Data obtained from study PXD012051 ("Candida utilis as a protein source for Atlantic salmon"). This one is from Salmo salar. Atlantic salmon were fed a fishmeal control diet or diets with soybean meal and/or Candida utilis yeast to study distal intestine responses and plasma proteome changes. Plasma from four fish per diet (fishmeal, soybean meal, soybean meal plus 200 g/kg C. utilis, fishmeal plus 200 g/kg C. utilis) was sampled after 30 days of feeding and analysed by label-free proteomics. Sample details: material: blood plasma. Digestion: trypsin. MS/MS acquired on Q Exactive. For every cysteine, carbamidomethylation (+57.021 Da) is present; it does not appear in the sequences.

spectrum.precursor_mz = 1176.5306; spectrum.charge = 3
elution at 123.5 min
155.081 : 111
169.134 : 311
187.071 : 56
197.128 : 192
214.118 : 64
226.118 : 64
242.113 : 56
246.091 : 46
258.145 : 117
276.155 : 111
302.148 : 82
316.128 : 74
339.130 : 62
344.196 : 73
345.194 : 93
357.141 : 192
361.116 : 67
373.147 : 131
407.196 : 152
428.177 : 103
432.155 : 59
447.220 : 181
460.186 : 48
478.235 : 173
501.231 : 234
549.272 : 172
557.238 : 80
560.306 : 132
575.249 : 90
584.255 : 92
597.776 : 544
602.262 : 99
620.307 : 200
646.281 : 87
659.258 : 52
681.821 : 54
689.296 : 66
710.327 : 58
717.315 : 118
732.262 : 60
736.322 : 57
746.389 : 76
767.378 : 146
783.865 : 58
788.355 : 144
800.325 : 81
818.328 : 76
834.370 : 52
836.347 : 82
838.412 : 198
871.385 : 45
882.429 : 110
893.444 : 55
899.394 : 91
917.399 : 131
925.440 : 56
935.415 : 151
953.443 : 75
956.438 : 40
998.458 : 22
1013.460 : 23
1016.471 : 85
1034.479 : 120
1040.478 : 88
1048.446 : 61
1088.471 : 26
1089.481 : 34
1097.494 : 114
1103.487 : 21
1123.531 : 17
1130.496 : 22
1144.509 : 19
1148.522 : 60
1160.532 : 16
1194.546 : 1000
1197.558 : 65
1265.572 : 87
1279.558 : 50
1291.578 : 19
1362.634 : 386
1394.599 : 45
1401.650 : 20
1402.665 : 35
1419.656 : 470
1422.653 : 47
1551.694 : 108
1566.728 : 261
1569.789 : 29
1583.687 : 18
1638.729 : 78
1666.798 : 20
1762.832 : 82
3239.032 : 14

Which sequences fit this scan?
TTGCSLSEVVNMDAEGNPVFGPAPGSDAFAAAMEK
Estimated probability: 99%

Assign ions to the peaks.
{"276.155": "y(2)+", "407.196": "y(3)+", "478.235": "y(4)+", "549.272": "y(5)+", "620.307": "y(6)+", "767.378": "y(7)+", "838.412": "y(8)+", "953.443": "y(9)+", "1040.478": "y(10)+", "1097.494": "y(11)+", "1194.546": "y(12)+", "597.776": "y(12)++", "1265.572": "y(13)+", "1362.634": "y(14)+", "681.821": "y(14)++", "1419.656": "y(15)+", "710.327": "y(15)++", "1566.728": "y(16)+", "783.865": "y(16)++", "1762.832": "y(18)+", "836.347": "b(8)+", "935.415": "b(9)+", "1034.479": "b(10)+", "1148.522": "b(11)+", "1279.558": "b(12)+", "1394.599": "b(13)+", "258.145": "y(2)-H2O+", "302.148": "y(6)-NH3++", "1401.650": "y(15)-H2O+", "242.113": "b(3)-H2O+", "602.262": "b(6)-H2O+", "689.296": "b(7)-H2O+", "818.328": "b(8)-H2O+", "917.399": "b(9)-H2O+", "1016.471": "b(10)-H2O+", "155.081": "internal GP", "169.134": "internal PV-CO", "187.071": "internal DA", "197.128": "internal PV", "214.118": "internal VN", "226.118": "internal GPA", "246.091": "internal NM", "344.196": "internal PVF", "357.141": "internal PGSD", "361.116": "internal NMD", "428.177": "internal PGSDA", "432.155": "internal NMDA", "460.186": "internal VNMD", "575.249": "internal PGSDAF"}

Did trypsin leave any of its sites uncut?
Zero missed sites.

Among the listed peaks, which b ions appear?
b8, b9, b10, b11, b12 and b13.

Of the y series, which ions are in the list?
y2, y3, y4, y5, y6, y7, y8, y9, y10, y11, y12, y13, y14, y15, y16 and y18.